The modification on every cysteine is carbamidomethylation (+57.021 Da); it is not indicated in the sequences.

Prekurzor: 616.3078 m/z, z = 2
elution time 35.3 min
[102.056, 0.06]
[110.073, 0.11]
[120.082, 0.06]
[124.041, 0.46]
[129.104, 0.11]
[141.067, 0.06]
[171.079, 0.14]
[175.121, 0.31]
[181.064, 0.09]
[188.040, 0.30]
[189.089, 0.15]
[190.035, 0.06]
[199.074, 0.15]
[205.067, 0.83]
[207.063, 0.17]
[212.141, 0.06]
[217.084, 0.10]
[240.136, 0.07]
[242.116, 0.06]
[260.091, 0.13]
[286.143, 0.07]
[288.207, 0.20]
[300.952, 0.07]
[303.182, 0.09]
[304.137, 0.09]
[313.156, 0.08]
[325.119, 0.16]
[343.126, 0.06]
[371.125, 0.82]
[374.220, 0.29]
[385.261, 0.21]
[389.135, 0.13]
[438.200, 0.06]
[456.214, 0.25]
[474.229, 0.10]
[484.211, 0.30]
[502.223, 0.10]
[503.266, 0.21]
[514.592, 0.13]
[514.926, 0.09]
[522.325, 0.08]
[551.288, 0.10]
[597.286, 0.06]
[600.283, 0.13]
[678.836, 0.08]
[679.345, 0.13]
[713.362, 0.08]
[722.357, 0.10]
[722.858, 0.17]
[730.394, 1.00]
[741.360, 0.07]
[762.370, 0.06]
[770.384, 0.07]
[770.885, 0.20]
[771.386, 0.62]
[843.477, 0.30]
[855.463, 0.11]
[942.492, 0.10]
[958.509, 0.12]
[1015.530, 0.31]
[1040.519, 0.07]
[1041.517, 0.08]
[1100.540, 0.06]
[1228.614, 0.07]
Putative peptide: ESGDLINEAQR [0.99]
Formula: C49H82N16O21 | Monoisotopic mass: 1230.5840 Da | Explained intensity: 44% | Backbone bonds with an ion: 8 of 10 | Residues whose order the peaks leave open: E1-S2, I6-N7
What each peak is:
| m/z | ion |
|---|---|
| 730.394 | y6 |
| 371.125 | b4-H2O |
| 175.121 | y1 |
| 1015.530 | y9 |
| 843.477 | y7 |
| 484.211 | b5-H2O |
| 374.220 | y3 |
| 503.266 | y4 |
| 199.074 | b2-H2O |
| 189.089 | a2 |
| 600.283 | y5-NH3 |
| 260.091 | SGD internal |
| 389.135 | b4 |
| 958.509 | y8 |
| 217.084 | b2 |
| 502.223 | b5 |
| 474.229 | a5 |
| 303.182 | y2 |
| 713.362 | y6-NH3 |
| 286.143 | GDL internal |
| 102.056 | a1 |

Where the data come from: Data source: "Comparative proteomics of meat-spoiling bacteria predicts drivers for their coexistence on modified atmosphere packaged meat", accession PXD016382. The sample: material: bacterial cells; medium: meat simulation medium; time: exponential growth phase. Proteins were proteolysed with trypsin. MS2 spectra: HCD, acquired on Q Exactive HF-X.